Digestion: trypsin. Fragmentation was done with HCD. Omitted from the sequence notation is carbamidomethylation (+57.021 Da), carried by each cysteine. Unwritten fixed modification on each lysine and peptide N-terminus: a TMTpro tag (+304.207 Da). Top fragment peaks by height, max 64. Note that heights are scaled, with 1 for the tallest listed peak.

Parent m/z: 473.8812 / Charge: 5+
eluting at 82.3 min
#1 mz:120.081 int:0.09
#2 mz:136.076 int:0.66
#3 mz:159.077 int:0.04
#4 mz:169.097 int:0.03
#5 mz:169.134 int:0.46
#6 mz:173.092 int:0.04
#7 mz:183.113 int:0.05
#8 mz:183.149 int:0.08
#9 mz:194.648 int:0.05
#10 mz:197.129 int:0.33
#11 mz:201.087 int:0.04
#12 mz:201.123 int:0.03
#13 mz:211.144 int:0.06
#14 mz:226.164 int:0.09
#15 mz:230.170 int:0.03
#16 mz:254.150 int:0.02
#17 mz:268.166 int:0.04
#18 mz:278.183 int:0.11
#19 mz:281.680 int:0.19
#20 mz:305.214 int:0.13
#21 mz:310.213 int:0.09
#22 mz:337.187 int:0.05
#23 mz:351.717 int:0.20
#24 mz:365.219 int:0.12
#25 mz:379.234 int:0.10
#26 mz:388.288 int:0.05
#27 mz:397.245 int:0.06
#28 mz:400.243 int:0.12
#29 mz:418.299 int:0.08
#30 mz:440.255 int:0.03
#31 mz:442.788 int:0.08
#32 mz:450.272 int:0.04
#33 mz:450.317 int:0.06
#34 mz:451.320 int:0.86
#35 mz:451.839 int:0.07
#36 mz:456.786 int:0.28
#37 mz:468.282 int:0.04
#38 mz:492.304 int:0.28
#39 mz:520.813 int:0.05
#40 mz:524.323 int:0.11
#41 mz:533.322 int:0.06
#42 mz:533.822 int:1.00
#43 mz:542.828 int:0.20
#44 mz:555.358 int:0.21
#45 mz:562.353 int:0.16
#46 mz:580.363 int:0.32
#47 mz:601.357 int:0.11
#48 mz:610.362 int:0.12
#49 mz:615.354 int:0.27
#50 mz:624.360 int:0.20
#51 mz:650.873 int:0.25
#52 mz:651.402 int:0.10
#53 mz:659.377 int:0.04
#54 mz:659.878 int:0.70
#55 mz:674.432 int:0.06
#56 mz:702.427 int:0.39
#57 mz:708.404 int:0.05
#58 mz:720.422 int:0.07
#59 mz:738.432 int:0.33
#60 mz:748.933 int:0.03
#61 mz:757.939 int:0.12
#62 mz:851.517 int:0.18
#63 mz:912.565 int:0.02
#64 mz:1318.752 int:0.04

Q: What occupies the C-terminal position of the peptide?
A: Lysine (K)

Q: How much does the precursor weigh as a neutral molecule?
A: 2364.370 Da, found by subtracting 1.00728 from the m/z and multiplying the difference by 5.

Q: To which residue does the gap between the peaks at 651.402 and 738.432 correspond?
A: The difference is 87.030, which corresponds to serine (S), residue mass 87.032.

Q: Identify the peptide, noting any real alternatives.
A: IHFPLATYAPVISAEK
Estimated confidence: very strong

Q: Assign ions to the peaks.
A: 120.081 (imm. F), 136.076 (imm. Y), 159.077 (int. SA), 169.097 (int. AP), 169.134 (int. PV-CO), 173.092 (int. AT), 183.113 (int. IS-H2O), 183.149 (int. PL-CO), 197.129 (int. PV), 201.087 (int. AE), 201.123 (int. IS), 211.144 (int. PL), 226.164 (y1++), 268.166 (int. APV), 278.183 (b2++), 281.680 (y2-H2O++), 305.214 (whole tag), 310.213 (int. PVI), 351.717 (b3++), 397.245 (int. PVIS), 400.243 (b4++), 418.299 (b1), 451.320 (y1), 456.786 (b5++), 468.282 (int. PVISA), 492.304 (b6++), 524.323 (y7++), 533.822 (b7-H2O++), 542.828 (b7++), 555.358 (b2), 562.353 (y2-H2O), 580.363 (y2), 615.354 (b8-H2O++), 624.360 (b8++), 650.873 (b9-H2O++), 651.402 (y3), 659.878 (b9++), 674.432 (a3), 702.427 (b3), 708.404 (b10++), 720.422 (y4-H2O), 738.432 (y4), 748.933 (b11-H2O++), 757.939 (b11++), 851.517 (y5), 912.565 (b5), 1318.752 (b9)

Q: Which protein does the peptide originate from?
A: Tubulin alpha-1A chain (Tuba1a, P68369), residues 265 to 280; number of other genes with the same peptide: 6.

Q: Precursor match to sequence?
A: -0.3 ppm, based on a calculated m/z of 473.8813.